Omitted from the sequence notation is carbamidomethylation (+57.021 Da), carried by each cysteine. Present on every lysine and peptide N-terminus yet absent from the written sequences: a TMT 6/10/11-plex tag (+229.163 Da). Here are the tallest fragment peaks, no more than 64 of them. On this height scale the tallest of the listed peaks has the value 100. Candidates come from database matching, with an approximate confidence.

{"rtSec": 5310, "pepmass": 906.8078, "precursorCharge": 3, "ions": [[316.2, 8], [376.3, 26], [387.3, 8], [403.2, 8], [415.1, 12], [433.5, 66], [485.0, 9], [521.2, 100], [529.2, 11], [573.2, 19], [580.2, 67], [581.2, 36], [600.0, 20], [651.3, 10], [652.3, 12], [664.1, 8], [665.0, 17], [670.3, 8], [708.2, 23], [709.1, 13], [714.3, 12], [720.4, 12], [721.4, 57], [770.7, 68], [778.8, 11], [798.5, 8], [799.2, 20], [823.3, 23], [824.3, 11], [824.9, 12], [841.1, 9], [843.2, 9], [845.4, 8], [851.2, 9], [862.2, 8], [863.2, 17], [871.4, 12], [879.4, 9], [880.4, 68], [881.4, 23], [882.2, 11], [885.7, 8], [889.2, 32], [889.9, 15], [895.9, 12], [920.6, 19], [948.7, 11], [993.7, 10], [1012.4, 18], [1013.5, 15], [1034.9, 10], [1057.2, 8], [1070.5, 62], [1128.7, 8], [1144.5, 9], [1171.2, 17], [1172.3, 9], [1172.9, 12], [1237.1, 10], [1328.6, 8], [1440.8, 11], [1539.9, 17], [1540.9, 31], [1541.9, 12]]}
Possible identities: {"DLDPNEVWEIVGELGDGAFGK": "99%"}
Mods: only the fixed ones
Elemental formula: C117[13C]8H190N26[15N]2O39
Theoretical neutral mass: 2717.3954 Da
Mass error: +2.3 ppm
Matched intensity: 37%
Cleavages seen: 10 of 20
Measured neutral mass: 2717.402 Da
Order not shown by the fragments: D1-D3, N5-V7, W8-I10, G12-L14, D16-G17, F19-G20
Fragment assignments: b11^2+ 770.7, y7 880.4, y3 580.2, b18^2+ 1070.5, y1 376.3, y7 isotope 881.4, y6 823.3, b3 573.2, b7 1012.4, b4-H2O 652.3, y2-H2O 415.1, b15^2+ 948.7, b10 1440.8, y6 isotope 824.3, y4 651.3, b17^2+ 1034.9, b4 670.3, y6-H2O^2+ 403.2

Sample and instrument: The sample was obtained from Homo sapiens. Recorded for this sample: material: cells (streptavidin-enriched proximity-labeled proteins); genotype: doxycycline-inducible AT1R-APEX overexpression; extract: biotin-streptavidin enrichment; method: TMT multiplexed labeling, Orbitrap. Proteins were cut into peptides with trypsin. How were the ions fragmented? By CID. Fragment masses are of low resolution, good to about 0.5 m/z.